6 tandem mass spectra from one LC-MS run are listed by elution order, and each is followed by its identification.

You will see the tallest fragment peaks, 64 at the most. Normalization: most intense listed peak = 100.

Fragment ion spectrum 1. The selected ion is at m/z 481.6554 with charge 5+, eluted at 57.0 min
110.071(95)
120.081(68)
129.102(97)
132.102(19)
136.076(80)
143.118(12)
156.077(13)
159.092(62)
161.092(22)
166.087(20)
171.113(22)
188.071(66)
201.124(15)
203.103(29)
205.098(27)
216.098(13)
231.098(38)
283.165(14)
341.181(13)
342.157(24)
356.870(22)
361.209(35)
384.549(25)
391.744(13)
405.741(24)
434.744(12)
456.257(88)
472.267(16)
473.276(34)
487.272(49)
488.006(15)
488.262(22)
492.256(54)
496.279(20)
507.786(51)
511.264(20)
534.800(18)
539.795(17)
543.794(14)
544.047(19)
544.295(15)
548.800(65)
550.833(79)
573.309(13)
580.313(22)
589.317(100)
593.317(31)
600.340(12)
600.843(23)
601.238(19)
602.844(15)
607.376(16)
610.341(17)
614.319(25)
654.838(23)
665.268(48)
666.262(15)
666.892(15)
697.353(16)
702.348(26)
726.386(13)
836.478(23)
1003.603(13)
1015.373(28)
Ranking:
* ARLDHKFDLMYAKRAFVHW (very high, 99%)
Modifications: none; Formula: C113H166N32O25S; Calculated mass: 2403.2423 Da
Fragment assignments:
110.071(95) = immonium H
120.081(68) = immonium F
129.102(97) = none
132.102(19) = none
136.076(80) = immonium Y
143.118(12) = none
156.077(13) = none
159.092(62) = immonium W
161.092(22) = none
166.087(20) = none
171.113(22) = none
188.071(66) = none
201.124(15) = none
203.103(29) = none
205.098(27) = y1
216.098(13) = none
231.098(38) = none
283.165(14) = none
341.181(13) = none
342.157(24) = y2
356.870(22) = none
361.209(35) = b6(2+)
384.549(25) = none
391.744(13) = none
405.741(24) = none
434.744(12) = b7(2+)
456.257(88) = b4
472.267(16) = y7(2+)
473.276(34) = none
487.272(49) = none
488.006(15) = none
488.262(22) = none
492.256(54) = b8(2+)
496.279(20) = none
507.786(51) = y8(2+)
511.264(20) = none
534.800(18) = none
539.795(17) = b9-H2O(2+)
543.794(14) = none
544.047(19) = none
544.295(15) = none
548.800(65) = b9(2+)
550.833(79) = none
573.309(13) = none
580.313(22) = none
589.317(100) = y9(2+)
593.317(31) = b5
600.340(12) = none
600.843(23) = none
601.238(19) = none
602.844(15) = none
607.376(16) = none
610.341(17) = none
614.319(25) = b10(2+)
654.838(23) = y10(2+)
665.268(48) = none
666.262(15) = none
666.892(15) = none
697.353(16) = none
702.348(26) = none
726.386(13) = none
836.478(23) = none
1003.603(13) = none
1015.373(28) = none

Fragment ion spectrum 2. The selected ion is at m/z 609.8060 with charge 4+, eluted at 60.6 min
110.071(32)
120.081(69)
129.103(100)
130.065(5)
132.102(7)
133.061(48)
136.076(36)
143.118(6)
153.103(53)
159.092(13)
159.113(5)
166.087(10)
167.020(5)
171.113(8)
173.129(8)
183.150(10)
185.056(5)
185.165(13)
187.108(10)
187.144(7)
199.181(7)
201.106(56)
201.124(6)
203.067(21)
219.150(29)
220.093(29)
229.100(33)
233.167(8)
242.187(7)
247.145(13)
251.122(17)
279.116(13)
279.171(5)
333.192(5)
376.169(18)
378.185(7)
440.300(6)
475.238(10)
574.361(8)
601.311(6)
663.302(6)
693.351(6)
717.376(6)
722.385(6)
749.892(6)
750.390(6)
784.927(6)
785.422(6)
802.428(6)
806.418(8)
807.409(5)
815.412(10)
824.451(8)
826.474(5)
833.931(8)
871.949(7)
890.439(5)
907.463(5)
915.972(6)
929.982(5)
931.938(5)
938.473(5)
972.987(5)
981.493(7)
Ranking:
* PMFVMGVNHEKYDNSLKIISN (high, 90%)
Modifications: none; Formula: C108H170N28O32S2; Calculated mass: 2435.1977 Da; Source protein: Glyceraldehyde-3-phosphate dehydrogenase (GAPDH, P04406); Protein positions: 129-149; Species: Homo sapiens
Fragment assignments:
110.071(32) = immonium H
120.081(69) = immonium F
129.103(100) = none
130.065(5) = none
132.102(7) = none
133.061(48) = y1
136.076(36) = immonium Y
143.118(6) = none
153.103(53) = none
159.092(13) = none
159.113(5) = none
166.087(10) = none
167.020(5) = none
171.113(8) = none
173.129(8) = internal-SL-CO
183.150(10) = none
185.056(5) = none
185.165(13) = none
187.108(10) = none
187.144(7) = none
199.181(7) = none
201.106(56) = a2
201.124(6) = internal-SL
203.067(21) = y2-NH3
219.150(29) = internal-FV-CO
220.093(29) = y2
229.100(33) = b2
233.167(8) = none
242.187(7) = internal-LK
247.145(13) = internal-FV
251.122(17) = internal-MF-CO
279.116(13) = internal-MF
279.171(5) = y5-NH3(2+)
333.192(5) = none
376.169(18) = b3
378.185(7) = internal-MFV
440.300(6) = none
475.238(10) = b4
574.361(8) = y5
601.311(6) = none
663.302(6) = b6
693.351(6) = none
717.376(6) = none
722.385(6) = none
749.892(6) = none
750.390(6) = none
784.927(6) = none
785.422(6) = none
802.428(6) = none
806.418(8) = none
807.409(5) = none
815.412(10) = none
824.451(8) = none
826.474(5) = none
833.931(8) = none
871.949(7) = none
890.439(5) = none
907.463(5) = y16-NH3(2+)
915.972(6) = y16(2+)
929.982(5) = none
931.938(5) = b16(2+)
938.473(5) = none
972.987(5) = y17-NH3(2+)
981.493(7) = y17(2+)

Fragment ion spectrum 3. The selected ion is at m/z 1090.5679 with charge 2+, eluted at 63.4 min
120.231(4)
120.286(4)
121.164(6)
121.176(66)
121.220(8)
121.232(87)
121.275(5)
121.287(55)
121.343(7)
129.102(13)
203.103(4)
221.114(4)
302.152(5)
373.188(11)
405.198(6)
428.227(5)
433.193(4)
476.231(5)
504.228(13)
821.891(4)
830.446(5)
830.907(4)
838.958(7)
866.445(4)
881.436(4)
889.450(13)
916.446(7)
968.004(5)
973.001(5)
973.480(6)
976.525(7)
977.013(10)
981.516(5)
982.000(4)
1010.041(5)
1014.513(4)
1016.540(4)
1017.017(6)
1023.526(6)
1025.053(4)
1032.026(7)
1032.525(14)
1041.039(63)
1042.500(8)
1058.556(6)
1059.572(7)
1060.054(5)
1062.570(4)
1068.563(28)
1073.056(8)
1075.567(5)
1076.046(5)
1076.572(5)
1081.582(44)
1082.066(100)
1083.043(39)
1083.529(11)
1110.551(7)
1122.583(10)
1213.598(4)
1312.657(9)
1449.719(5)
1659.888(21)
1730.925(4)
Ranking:
* MPGFAPLTSRGSQQYRALTV (high, 90%)
Modifications: none; Formula: C96H154N28O28S; Calculated mass: 2179.1208 Da
Fragment assignments:
120.231(4) = none
120.286(4) = none
121.164(6) = none
121.176(66) = none
121.220(8) = none
121.232(87) = none
121.275(5) = none
121.287(55) = none
121.343(7) = none
129.102(13) = none
203.103(4) = none
221.114(4) = none
302.152(5) = internal-PGF
373.188(11) = internal-PGFA
405.198(6) = a4
428.227(5) = none
433.193(4) = b4
476.231(5) = a5
504.228(13) = b5
821.891(4) = none
830.446(5) = y15-NH3(2+)
830.907(4) = none
838.958(7) = y15(2+)
866.445(4) = none
881.436(4) = none
889.450(13) = b16(2+)
916.446(7) = b17-NH3(2+)
968.004(5) = y18-NH3(2+)
973.001(5) = b18-NH3(2+)
973.480(6) = none
976.525(7) = y18(2+)
977.013(10) = none
981.516(5) = b18(2+)
982.000(4) = none
1010.041(5) = none
1014.513(4) = none
1016.540(4) = y19-NH3(2+)
1017.017(6) = none
1023.526(6) = b19-NH3(2+)
1025.053(4) = y19(2+)
1032.026(7) = b19(2+)
1032.525(14) = b19(2+)+i
1041.039(63) = none
1042.500(8) = none
1058.556(6) = b10
1059.572(7) = none
1060.054(5) = none
1062.570(4) = none
1068.563(28) = none
1073.056(8) = none
1075.567(5) = none
1076.046(5) = none
1076.572(5) = none
1081.582(44) = precursor-H2O(2+)
1082.066(100) = precursor-NH3(2+)
1083.043(39) = none
1083.529(11) = none
1110.551(7) = none
1122.583(10) = y10
1213.598(4) = none
1312.657(9) = b13-H2O
1449.719(5) = y13-NH3
1659.888(21) = y15-NH3
1730.925(4) = y16-NH3

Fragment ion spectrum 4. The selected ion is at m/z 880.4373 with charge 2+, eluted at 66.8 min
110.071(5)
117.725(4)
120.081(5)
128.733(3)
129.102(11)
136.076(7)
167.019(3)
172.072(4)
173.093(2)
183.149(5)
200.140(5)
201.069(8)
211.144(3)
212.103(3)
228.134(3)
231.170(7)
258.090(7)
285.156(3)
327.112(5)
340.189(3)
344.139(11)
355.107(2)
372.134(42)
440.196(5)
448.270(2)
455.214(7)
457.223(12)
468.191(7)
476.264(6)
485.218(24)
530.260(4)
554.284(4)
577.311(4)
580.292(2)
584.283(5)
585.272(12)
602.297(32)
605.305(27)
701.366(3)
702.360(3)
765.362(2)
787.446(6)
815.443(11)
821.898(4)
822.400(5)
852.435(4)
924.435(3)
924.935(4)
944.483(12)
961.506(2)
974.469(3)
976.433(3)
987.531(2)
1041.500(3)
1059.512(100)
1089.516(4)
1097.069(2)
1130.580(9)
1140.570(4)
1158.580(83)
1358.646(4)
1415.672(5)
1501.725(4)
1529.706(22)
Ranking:
* GRYVEPIEDVPCGNIV (very high, 99%)
Modifications: none; Formula: C77H122N20O25S; Calculated mass: 1758.8611 Da; Source protein: Elongation factor 2 (EEF2, P13639); Protein positions: 455-470; Species: Homo sapiens
Fragment assignments:
110.071(5) = none
117.725(4) = none
120.081(5) = none
128.733(3) = none
129.102(11) = none
136.076(7) = immonium Y
167.019(3) = none
172.072(4) = internal-GN
173.093(2) = none
183.149(5) = internal-PI-CO
200.140(5) = internal-NI-CO
201.069(8) = internal-PC
211.144(3) = internal-PI
212.103(3) = none
228.134(3) = internal-NI
231.170(7) = y2
258.090(7) = internal-PCG
285.156(3) = internal-GNI
327.112(5) = none
340.189(3) = internal-EPI
344.139(11) = none
355.107(2) = none
372.134(42) = internal-PCGN
440.196(5) = none
448.270(2) = a4
455.214(7) = internal-PIED
457.223(12) = none
468.191(7) = none
476.264(6) = b4
485.218(24) = internal-PCGNI
530.260(4) = b9(2+)
554.284(4) = internal-PIEDV
577.311(4) = a5
580.292(2) = none
584.283(5) = none
585.272(12) = y6-NH3
602.297(32) = y6
605.305(27) = b5
701.366(3) = y7
702.360(3) = b6
765.362(2) = b14(2+)
787.446(6) = a7
815.443(11) = b7
821.898(4) = b15(2+)
822.400(5) = b15(2+)+i
852.435(4) = none
924.435(3) = none
924.935(4) = none
944.483(12) = b8
961.506(2) = none
974.469(3) = none
976.433(3) = none
987.531(2) = none
1041.500(3) = b9-H2O
1059.512(100) = b9
1089.516(4) = none
1097.069(2) = none
1130.580(9) = a10
1140.570(4) = b10-H2O
1158.580(83) = b10
1358.646(4) = b12
1415.672(5) = b13
1501.725(4) = none
1529.706(22) = b14

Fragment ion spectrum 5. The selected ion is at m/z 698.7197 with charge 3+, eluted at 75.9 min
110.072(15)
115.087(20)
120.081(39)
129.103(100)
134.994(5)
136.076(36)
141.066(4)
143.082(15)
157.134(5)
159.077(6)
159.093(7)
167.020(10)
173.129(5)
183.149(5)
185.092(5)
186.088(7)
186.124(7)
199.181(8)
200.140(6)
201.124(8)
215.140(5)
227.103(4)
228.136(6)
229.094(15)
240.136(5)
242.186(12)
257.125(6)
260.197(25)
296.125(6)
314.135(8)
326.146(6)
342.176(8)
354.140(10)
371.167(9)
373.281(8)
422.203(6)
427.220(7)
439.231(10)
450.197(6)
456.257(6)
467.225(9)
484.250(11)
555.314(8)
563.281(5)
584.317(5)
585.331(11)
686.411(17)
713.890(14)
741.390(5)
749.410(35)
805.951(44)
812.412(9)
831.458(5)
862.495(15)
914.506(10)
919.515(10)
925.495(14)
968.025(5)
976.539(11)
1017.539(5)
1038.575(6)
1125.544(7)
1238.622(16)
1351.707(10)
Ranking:
* AANNLLAGLRGEPMPSELKL (very high, 99%)
Modifications: none; Formula: C91H156N26O28S; Calculated mass: 2093.1303 Da; Source protein: Glyoxylate reductase/hydroxypyruvate reductase (GRHPR, Q9UBQ7); Protein positions: 309-328; Species: Homo sapiens
Fragment assignments:
110.072(15) = none
115.087(20) = a2
120.081(39) = none
129.103(100) = none
134.994(5) = none
136.076(36) = none
141.066(4) = none
143.082(15) = b2
157.134(5) = none
159.077(6) = none
159.093(7) = none
167.020(10) = none
173.129(5) = none
183.149(5) = none
185.092(5) = none
186.088(7) = none
186.124(7) = none
199.181(8) = none
200.140(6) = none
201.124(8) = none
215.140(5) = none
227.103(4) = none
228.136(6) = none
229.094(15) = none
240.136(5) = none
242.186(12) = y2-H2O
257.125(6) = b3
260.197(25) = y2
296.125(6) = internal-PSE-H2O
314.135(8) = internal-PSE
326.146(6) = none
342.176(8) = internal-NNL
354.140(10) = b4-NH3
371.167(9) = b4
373.281(8) = y3
422.203(6) = none
427.220(7) = internal-PSEL
439.231(10) = none
450.197(6) = none
456.257(6) = a5
467.225(9) = b5-NH3
484.250(11) = b5
555.314(8) = internal-PSELK
563.281(5) = none
584.317(5) = none
585.331(11) = none
686.411(17) = y6
713.890(14) = y13(2+)
741.390(5) = none
749.410(35) = y14(2+)
805.951(44) = y15(2+)
812.412(9) = none
831.458(5) = none
862.495(15) = y16(2+)
914.506(10) = y8
919.515(10) = y17(2+)
925.495(14) = none
968.025(5) = y18-NH3(2+)
976.539(11) = y18(2+)
1017.539(5) = none
1038.575(6) = none
1125.544(7) = none
1238.622(16) = none
1351.707(10) = none

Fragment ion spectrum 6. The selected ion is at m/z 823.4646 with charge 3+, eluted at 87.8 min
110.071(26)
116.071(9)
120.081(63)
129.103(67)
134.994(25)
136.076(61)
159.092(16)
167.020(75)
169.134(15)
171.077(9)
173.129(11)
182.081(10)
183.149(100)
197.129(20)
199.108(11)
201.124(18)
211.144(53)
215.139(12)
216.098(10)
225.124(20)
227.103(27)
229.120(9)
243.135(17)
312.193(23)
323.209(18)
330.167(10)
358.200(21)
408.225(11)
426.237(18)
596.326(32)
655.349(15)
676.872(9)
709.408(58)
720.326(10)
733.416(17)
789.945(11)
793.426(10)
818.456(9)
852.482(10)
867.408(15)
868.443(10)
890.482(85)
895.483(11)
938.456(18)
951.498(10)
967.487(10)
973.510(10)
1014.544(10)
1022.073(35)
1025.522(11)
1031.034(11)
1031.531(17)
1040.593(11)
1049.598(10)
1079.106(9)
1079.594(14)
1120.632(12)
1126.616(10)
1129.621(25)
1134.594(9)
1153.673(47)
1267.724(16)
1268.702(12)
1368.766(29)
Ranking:
* PLTNPELFQRVGIIPPKGCLLY (high, 90%)
Modifications: none; Formula: C116H186N28O29S; Calculated mass: 2467.3661 Da; Source protein: 26S proteasome regulatory subunit 10B (PSMC6, P62333); Protein positions: 152-173; Species: Homo sapiens
Fragment assignments:
110.071(26) = none
116.071(9) = none
120.081(63) = immonium F
129.103(67) = none
134.994(25) = none
136.076(61) = immonium Y
159.092(16) = none
167.020(75) = none
169.134(15) = none
171.077(9) = none
173.129(11) = none
182.081(10) = y1
183.149(100) = a2
197.129(20) = none
199.108(11) = none
201.124(18) = none
211.144(53) = b2
215.139(12) = none
216.098(10) = none
225.124(20) = none
227.103(27) = none
229.120(9) = none
243.135(17) = none
312.193(23) = b3
323.209(18) = internal-PPK
330.167(10) = none
358.200(21) = none
408.225(11) = b4-H2O
426.237(18) = b4
596.326(32) = internal-PPKGCL
655.349(15) = none
676.872(9) = b12(2+)
709.408(58) = none
720.326(10) = none
733.416(17) = b13(2+)
789.945(11) = b14(2+)
793.426(10) = y7
818.456(9) = none
852.482(10) = y15(2+)
867.408(15) = none
868.443(10) = none
890.482(85) = y8
895.483(11) = none
938.456(18) = none
951.498(10) = none
967.487(10) = none
973.510(10) = none
1014.544(10) = none
1022.073(35) = y18(2+)
1025.522(11) = none
1031.034(11) = none
1031.531(17) = none
1040.593(11) = none
1049.598(10) = none
1079.106(9) = y19(2+)
1079.594(14) = none
1120.632(12) = y20-H2O(2+)
1126.616(10) = none
1129.621(25) = y20(2+)
1134.594(9) = none
1153.673(47) = none
1267.724(16) = none
1268.702(12) = none
1368.766(29) = none

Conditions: Species listed for the study: Escherichia coli and Homo sapiens. Experimental condition: strain: A549; material: cells. Was there a digestion step? No, the peptides were measured without protease treatment. The instrument in this experiment was Orbitrap Exploris 480; ions were fragmented by HCD.